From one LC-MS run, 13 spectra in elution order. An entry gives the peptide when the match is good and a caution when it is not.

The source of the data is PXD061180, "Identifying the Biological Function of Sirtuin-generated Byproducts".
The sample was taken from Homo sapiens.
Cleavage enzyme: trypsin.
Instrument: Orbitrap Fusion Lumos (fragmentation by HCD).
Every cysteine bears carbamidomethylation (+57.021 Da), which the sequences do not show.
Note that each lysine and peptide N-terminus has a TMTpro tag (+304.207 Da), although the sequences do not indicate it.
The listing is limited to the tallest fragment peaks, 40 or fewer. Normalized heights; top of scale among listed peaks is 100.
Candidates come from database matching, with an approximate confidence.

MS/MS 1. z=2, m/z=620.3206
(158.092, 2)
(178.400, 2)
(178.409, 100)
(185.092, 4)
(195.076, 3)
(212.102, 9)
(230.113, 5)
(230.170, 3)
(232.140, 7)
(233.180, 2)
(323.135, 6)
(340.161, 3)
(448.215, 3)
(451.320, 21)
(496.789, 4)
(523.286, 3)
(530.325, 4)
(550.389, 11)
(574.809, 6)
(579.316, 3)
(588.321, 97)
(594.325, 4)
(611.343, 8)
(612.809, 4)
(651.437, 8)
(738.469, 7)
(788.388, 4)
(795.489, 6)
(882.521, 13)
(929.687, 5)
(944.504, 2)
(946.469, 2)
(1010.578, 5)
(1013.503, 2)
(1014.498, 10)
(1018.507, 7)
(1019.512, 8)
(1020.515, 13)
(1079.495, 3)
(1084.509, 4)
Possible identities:
1. M(+15.99)AAPTSEGR, probability 0.80
Assigned peaks:
y(1)-NH3	158.09
y(2)	232.14
y(4)	448.22
b(2)	523.29
b(3)-CH4SO	530.33
p-CH4SO^2	588.32
b(3)	594.33
y(8)	788.39
b(7)-CH4SO	944.50

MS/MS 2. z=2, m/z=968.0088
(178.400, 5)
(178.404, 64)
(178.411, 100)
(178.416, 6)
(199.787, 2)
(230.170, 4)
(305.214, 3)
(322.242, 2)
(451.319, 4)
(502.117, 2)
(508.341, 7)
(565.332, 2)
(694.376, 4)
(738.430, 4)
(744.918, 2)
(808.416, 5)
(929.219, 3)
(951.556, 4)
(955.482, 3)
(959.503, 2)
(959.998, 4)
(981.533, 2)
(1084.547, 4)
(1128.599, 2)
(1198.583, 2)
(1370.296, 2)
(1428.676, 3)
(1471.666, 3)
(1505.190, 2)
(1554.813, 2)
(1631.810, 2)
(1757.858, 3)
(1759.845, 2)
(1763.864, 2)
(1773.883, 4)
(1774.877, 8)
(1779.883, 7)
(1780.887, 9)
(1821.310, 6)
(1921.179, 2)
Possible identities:
1. PYENFQNTEGK, probability 0.90
Monoisotopic mass: 1934.0031 Da
Error: -0.0 ppm
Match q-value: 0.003
Residues the ladder does not order: P1-Y2, Q6-N7, T8-E9
Assigned peaks:
intact tag	305.21
y(1)	451.32
y(2)	508.34
b(2)	565.33
b(3)	694.38
y(4)	738.43
b(4)	808.42
b(5)	955.48
p-NH3^2	959.50
p-NH3^2+i	960.00

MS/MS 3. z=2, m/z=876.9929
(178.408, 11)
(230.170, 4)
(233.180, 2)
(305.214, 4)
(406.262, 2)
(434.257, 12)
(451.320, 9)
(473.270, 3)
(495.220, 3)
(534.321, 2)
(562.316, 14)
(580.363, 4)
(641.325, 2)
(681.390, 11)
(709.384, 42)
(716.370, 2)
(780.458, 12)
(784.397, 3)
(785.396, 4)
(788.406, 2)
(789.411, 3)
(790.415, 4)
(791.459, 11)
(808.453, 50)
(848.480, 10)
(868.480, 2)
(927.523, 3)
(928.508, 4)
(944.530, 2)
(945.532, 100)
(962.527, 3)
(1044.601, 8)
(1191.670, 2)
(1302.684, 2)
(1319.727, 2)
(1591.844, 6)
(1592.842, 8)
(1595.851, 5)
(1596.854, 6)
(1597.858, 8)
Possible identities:
1. EQFVPGPNEK, probability 0.99
Monoisotopic mass: 1751.9703 Da
Error: +0.5 ppm
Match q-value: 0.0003
Residues the ladder does not order: P7-N8
Assigned peaks:
intact tag	305.21
a(1)	406.26
b(1)	434.26
y(1)	451.32
y(6)^2	473.27
PGPNE internal	495.22
a(2)	534.32
b(2)	562.32
y(2)	580.36
a(3)	681.39
b(3)	709.38
a(4)	780.46
y(4)	791.46
b(4)	808.45
y(5)	848.48
p-NH3^2	868.48
y(6)-H2O	927.52
y(6)-NH3	928.51
y(6)	945.53
b(6)	962.53
y(7)	1044.60
y(8)	1191.67
y(9)	1319.73

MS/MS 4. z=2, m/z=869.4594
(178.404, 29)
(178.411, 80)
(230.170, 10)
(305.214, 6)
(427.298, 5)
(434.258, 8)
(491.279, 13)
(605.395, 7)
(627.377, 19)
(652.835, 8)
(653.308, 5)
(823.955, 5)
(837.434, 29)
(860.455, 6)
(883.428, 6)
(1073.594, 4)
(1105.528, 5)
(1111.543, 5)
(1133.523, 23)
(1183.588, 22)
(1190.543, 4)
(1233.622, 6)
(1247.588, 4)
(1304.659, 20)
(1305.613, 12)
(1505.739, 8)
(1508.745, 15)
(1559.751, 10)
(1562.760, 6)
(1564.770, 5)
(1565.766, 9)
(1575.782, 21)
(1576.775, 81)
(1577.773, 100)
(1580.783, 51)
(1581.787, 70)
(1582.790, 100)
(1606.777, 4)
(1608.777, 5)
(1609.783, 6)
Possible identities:
1. EACFAVEGPK, carrying a sodium ion in place of a proton (+21.982 Da) at an undetermined site, probability 0.40
Assigned peaks:
intact tag	305.21
b(1)	434.26
y(3)	605.40
y(9)^2	652.84
p-H2O^2	860.46
b(5)	883.43
y(7)	1073.59
a(7)	1105.53
b(7)	1133.52
b(8)	1190.54
y(8)	1233.62
y(9)	1304.66

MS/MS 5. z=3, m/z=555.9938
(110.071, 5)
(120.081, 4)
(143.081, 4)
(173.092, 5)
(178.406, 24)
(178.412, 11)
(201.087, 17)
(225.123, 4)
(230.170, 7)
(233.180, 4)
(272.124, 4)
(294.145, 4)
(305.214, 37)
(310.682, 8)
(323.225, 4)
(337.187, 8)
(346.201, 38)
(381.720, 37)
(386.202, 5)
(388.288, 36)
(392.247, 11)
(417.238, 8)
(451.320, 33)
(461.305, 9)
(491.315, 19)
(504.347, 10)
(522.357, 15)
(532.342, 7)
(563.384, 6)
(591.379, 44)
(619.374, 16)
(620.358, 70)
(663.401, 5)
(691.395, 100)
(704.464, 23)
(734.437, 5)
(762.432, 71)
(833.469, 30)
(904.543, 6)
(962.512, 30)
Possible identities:
1. SVEAAAELS(-18.01)AK, probability 0.90
Monoisotopic mass: 1664.9594 Da
Error: +0.1 ppm
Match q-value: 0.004
Residues the ladder does not order: none
Assigned peaks:
AA internal	143.08
EA-CO internal	173.09
EA internal	201.09
EAA internal	272.12
intact tag	305.21
b(1)	392.25
y(1)	451.32
b(2)	491.32
y(2)-H2O	504.35
y(2)	522.36
y(3)	591.38
b(3)	620.36
a(4)	663.40
b(4)	691.40
y(4)	704.46
a(5)	734.44
b(5)	762.43
b(6)	833.47
y(6)	904.54
b(7)	962.51

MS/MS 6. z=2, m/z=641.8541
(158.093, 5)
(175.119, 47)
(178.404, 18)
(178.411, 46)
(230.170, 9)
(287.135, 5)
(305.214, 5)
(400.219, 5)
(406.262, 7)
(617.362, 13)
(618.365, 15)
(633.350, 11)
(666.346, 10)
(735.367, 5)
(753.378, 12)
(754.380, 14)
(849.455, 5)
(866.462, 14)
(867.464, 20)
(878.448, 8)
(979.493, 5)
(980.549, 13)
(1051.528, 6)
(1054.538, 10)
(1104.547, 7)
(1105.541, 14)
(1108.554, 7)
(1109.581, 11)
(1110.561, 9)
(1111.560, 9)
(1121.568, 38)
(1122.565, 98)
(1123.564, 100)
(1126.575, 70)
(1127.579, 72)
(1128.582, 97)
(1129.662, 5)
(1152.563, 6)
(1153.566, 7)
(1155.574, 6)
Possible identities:
1. TMESLLER, probability 0.99
Monoisotopic mass: 1281.6923 Da
Error: +1.0 ppm
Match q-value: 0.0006
Termini: one end was not made by the enzyme
Residues the ladder does not order: M2-E3, L6-E7
Assigned peaks:
y(1)-NH3	158.09
y(1)	175.12
y(2)-NH3	287.14
intact tag	305.21
y(3)-NH3	400.22
b(1)	406.26
y(5)	617.36
b(3)	666.35
b(4)-H2O	735.37
b(4)	753.38
b(5)	866.46

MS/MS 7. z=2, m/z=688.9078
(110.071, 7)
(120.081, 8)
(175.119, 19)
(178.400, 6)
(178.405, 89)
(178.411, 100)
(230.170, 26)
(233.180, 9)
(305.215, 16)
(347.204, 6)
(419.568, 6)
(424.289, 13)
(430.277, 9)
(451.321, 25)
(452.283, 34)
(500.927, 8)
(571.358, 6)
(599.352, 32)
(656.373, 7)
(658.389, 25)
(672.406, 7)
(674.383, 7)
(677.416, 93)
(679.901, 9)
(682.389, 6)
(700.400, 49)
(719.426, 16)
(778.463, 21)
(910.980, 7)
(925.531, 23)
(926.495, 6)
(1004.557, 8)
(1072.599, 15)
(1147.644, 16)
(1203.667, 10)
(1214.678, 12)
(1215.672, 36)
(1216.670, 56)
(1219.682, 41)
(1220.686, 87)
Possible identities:
1. SIVDVEGVVR, probability 0.75
Assigned peaks:
y(1)	175.12
intact tag	305.22
y(4)	430.28
y(6)	658.39
p-H2O^2	679.90
b(4)	719.43
b(7)	1004.56

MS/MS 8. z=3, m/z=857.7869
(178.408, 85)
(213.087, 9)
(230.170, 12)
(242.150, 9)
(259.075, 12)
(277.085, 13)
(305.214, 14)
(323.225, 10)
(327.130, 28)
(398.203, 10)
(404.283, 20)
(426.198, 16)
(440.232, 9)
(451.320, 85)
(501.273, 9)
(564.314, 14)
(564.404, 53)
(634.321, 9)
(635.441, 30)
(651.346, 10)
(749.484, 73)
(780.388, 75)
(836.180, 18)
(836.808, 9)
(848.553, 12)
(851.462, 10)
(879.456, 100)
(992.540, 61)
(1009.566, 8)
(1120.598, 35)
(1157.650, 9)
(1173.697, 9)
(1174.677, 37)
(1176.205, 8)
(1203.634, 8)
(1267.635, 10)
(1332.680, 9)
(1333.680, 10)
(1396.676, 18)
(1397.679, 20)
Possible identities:
1. VCSEVLQM(+15.99)EPDNVNALK as its M+1 isotope, probability 0.99
Monoisotopic mass: 2569.3377 Da
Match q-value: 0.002
Residues the ladder does not order: P10-N12
Assigned peaks:
PD internal	213.09
LQ internal	242.15
M(+15.99)E-H2O internal	259.08
M(+15.99)E internal	277.09
intact tag	305.21
PDN internal	327.13
b(1)	404.28
PDNV internal	426.20
y(1)	451.32
b(2)	564.31
y(2)	564.40
y(3)	635.44
b(3)	651.35
y(4)	749.48
b(4)	780.39
y(5)	848.55
a(5)	851.46
b(5)	879.46
b(6)	992.54
b(7)	1120.60
y(8)-NH3	1157.65
y(8)	1174.68
b(8)-CH4SO	1203.63
b(8)	1267.64
b(9)-CH4SO	1332.68
b(9)-CH4SO+i	1333.68
b(9)	1396.68
b(9)+i	1397.68

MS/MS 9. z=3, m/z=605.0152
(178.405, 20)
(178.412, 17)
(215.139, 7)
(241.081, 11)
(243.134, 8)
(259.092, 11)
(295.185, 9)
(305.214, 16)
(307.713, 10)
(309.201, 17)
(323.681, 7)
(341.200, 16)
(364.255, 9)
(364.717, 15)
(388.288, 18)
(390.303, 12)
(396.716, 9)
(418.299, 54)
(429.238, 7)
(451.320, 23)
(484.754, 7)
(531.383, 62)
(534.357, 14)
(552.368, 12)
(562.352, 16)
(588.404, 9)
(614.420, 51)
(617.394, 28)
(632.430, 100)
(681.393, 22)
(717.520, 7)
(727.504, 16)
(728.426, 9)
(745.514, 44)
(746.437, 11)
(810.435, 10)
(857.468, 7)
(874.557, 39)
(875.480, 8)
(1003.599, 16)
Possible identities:
1. LITLEEEM(+15.99)T(-18.01)K, probability 0.90
Monoisotopic mass: 1812.0200 Da
Error: +2.1 ppm
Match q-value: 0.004
Residues the ladder does not order: none
Assigned peaks:
IT internal	215.14
EE-H2O internal	241.08
LE internal	243.13
EE internal	259.09
intact tag	305.21
y(3)-CH4SO^2	309.20
y(3)^2	341.20
a(1)	390.30
y(4)-H2O^2	396.72
b(1)	418.30
y(1)	451.32
b(2)	531.38
y(2)	534.36
b(3)-H2O	614.42
y(3)-CH4SO	617.39
b(3)	632.43
y(3)	681.39
a(4)	717.52
b(4)-H2O	727.50
b(4)	745.51
y(4)-CH4SO	746.44
y(4)	810.44
b(5)	874.56
y(5)-CH4SO	875.48
b(6)	1003.60

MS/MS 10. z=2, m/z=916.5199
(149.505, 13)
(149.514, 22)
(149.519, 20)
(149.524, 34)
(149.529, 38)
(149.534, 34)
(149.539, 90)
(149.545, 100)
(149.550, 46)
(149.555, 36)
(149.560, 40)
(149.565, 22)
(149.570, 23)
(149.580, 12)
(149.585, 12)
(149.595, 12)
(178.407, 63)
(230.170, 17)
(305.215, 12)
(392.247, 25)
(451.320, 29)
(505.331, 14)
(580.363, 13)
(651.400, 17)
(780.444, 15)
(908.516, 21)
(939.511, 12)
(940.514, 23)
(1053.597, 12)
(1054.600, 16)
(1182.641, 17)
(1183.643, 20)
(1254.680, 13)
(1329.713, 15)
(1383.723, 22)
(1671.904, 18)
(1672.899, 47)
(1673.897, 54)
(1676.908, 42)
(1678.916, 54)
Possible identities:
1. SLGFTEIEAEK, probability 0.90
Monoisotopic mass: 1831.0224 Da
Error: +1.5 ppm
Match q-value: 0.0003
Termini: one end was not made by the enzyme
Residues the ladder does not order: G3-E6
Assigned peaks:
intact tag	305.22
b(1)	392.25
y(1)	451.32
b(2)	505.33
y(2)	580.36
y(3)	651.40
y(4)	780.44
b(6)	939.51

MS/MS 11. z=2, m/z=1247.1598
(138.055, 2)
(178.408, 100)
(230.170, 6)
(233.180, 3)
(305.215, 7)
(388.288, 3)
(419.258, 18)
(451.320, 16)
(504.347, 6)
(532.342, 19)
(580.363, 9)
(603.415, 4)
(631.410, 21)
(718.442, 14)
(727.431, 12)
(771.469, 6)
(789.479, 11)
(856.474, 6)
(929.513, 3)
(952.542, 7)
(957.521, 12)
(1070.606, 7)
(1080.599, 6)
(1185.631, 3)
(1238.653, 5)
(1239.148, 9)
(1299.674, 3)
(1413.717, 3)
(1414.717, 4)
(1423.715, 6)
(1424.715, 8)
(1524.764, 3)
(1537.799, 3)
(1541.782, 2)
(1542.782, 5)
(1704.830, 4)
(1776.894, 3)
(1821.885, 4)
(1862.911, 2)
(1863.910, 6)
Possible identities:
1. NLVSAYQNNDITEFEK, probability 0.99
Monoisotopic mass: 2492.3044 Da
Error: +0.3 ppm
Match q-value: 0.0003
Termini: one end was not made by the enzyme
Residues the ladder does not order: none
Assigned peaks:
intact tag	305.22
b(1)	419.26
y(1)	451.32
a(2)	504.35
b(2)	532.34
y(2)	580.36
a(3)	603.42
b(3)	631.41
b(4)	718.44
y(3)	727.43
b(5)-H2O	771.47
b(5)	789.48
y(4)	856.47
b(6)	952.54
y(5)	957.52
y(6)	1070.61
b(7)	1080.60
y(7)	1185.63
p-NH3^2	1238.65
p-NH3^2+i	1239.15
y(8)	1299.67
y(9)	1413.72
y(9)+i	1414.72
b(10)	1423.72
b(10)+i	1424.72
y(10)-NH3	1524.76
y(10)	1541.78
y(11)	1704.83
y(13)	1862.91

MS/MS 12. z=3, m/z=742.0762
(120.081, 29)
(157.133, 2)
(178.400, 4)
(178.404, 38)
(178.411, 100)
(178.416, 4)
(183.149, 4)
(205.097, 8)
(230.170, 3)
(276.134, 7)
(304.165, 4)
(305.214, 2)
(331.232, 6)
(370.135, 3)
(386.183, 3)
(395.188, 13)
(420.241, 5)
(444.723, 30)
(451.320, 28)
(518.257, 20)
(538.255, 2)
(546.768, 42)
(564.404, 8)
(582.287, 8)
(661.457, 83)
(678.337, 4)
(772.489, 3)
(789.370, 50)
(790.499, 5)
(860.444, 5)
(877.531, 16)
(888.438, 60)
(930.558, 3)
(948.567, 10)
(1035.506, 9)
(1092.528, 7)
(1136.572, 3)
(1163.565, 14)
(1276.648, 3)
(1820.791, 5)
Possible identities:
1. DSD(-18.01)GQVFGALASEPLK, probability 0.55
2. DS(-18.01)DGQVFGALASEPLK, probability 0.35
The site of the modification is ambiguous.
Assigned peaks for the first candidate:
Imm-F	120.08
FG internal	205.10
FGA internal	276.13
VFG internal	304.17
intact tag	305.21
y(3)^2	331.23
SD(-18.01)GQ internal	370.14
b(1)	420.24
y(1)	451.32
y(2)	564.40
y(3)	661.46
y(4)-H2O	772.49
b(5)	789.37
y(4)	790.50
a(6)	860.44
y(5)	877.53
b(6)	888.44
y(6)-H2O	930.56
y(6)	948.57
b(7)	1035.51
b(8)	1092.53
b(9)	1163.57
b(10)	1276.65

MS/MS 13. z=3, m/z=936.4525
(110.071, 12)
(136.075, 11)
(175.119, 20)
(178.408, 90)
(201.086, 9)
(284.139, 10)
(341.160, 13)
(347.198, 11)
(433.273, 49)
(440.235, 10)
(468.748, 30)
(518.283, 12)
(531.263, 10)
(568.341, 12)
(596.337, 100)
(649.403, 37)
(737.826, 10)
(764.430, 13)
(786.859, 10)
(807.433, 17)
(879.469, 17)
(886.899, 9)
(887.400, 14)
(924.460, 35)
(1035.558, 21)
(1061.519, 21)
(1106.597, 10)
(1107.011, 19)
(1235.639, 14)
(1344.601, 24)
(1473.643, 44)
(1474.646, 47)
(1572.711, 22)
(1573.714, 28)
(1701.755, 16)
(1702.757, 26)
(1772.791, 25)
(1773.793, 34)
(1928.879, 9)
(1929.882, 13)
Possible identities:
1. QYPWGVAEVEN(-17.03)GEHCDFTILR, probability 0.70
Assigned peaks:
Imm-H	110.07
Imm-Y	136.08
y(1)	175.12
AE internal	201.09
PW internal	284.14
PWG internal	341.16
b(1)	433.27
y(8)^2	531.26
a(2)	568.34
b(2)	596.34
y(5)	649.40
y(6)	764.43
y(13)^2	786.86
b(4)	879.47
y(15)^2	886.90
y(15)^2+i	887.40
y(7)	924.46
b(6)	1035.56
y(8)	1061.52
b(7)	1106.60
b(8)	1235.64
y(11)	1344.60
y(12)	1473.64
y(12)+i	1474.65
y(13)	1572.71
y(13)+i	1573.71
y(14)	1701.76
y(14)+i	1702.76
y(15)	1772.79
y(15)+i	1773.79
y(17)	1928.88
y(17)+i	1929.88